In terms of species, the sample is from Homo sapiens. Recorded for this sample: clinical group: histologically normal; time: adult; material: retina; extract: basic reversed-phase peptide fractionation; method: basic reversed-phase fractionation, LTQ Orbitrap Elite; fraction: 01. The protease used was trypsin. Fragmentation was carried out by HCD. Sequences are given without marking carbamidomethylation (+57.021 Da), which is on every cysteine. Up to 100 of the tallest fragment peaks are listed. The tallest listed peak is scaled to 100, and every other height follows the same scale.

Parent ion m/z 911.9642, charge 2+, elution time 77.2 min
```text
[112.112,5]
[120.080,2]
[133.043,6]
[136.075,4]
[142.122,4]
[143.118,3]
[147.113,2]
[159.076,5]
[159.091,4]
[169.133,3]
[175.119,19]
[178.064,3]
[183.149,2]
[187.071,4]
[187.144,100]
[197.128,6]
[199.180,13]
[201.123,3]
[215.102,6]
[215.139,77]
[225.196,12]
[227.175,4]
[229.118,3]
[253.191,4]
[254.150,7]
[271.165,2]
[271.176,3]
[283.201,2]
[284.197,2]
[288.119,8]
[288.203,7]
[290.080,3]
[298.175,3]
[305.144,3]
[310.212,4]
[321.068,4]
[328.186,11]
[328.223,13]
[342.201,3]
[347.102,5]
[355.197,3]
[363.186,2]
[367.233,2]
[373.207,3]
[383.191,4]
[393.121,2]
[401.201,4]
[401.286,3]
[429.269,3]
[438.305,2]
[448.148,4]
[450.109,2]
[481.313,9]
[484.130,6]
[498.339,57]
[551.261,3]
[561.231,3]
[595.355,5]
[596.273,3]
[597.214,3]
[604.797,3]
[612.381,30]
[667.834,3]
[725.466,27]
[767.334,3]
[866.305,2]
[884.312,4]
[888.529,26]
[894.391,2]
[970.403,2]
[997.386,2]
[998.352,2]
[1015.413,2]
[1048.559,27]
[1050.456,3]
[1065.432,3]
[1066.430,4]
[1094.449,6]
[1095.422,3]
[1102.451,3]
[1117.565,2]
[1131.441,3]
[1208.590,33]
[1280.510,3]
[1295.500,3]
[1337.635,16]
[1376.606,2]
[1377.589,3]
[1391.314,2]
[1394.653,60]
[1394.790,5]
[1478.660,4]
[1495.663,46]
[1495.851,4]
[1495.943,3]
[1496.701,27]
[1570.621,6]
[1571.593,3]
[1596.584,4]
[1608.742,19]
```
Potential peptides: {"TILTGECCYLNPLLR": "very strong"}
Monoisotopic mass: 1821.9117 Da | Share of listed intensity explained: 67% | Bond coverage: 13 of 14 | Species: Homo sapiens | Measured neutral mass: 1821.914 Da | Stretches of unproven order: T1-I2
Assigned peaks: 187.14 (a2), 215.14 (b2), 1394.65 (y11), 498.34 (y4), 1208.59 (y9), 612.38 (y5), 1048.56 (y8), 725.47 (y6), 888.53 (y7), 175.12 (y1), 1337.64 (y10), 199.18 (int. IL-28), 328.22 (b3), 481.31 (y4-17), 288.12 (int. TGE), 288.20 (y2), 484.13 (int. CCY), 197.13 (b2-18), 133.04 (imm. C(cam)), 595.36 (y5-17), 347.10 (int. GEC), 159.08 (int. TG), 136.08 (imm. Y), 310.21 (b3-18), 401.20 (int. LTGE), 227.18 (int. IL), 187.07 (int. GE), 321.07 (int. CC), 448.15 (int. TGEC), 271.18 (y2-17), 290.08 (int. EC), 604.80 (y9(2+)), 429.27 (b4), 401.29 (y3), 597.21 (int. CCYL), 450.11 (int. ECC)